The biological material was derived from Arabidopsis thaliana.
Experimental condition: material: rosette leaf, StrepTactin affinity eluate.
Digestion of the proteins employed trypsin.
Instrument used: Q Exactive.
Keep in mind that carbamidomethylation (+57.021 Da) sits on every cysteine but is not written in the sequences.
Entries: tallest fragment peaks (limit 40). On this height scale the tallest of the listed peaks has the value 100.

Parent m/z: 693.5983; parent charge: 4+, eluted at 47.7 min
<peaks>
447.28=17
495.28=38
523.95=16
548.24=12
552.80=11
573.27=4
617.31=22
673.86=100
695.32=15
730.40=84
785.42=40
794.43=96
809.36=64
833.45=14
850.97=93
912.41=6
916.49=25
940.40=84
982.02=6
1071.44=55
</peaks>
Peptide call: [+27.9949]-AHPDVFNMMLQILEDGRLTDSKGR
ID confidence: 80%
Neutral mass: 2770.364 Da
Annotated peaks: 447.28 -> y4, 495.28 -> y9^2, 548.24 -> b5, 552.80 -> y10^2, 573.27 -> int. PDVFN, 617.31 -> y11^2, 673.86 -> y12^2, 695.32 -> b6, 730.40 -> y13^2, 785.42 -> y14-H2O^2, 794.43 -> y14^2, 809.36 -> b7, 850.97 -> y15^2, 912.41 -> a8, 916.49 -> y16^2, 940.40 -> b8, 982.02 -> y17^2, 1071.44 -> b9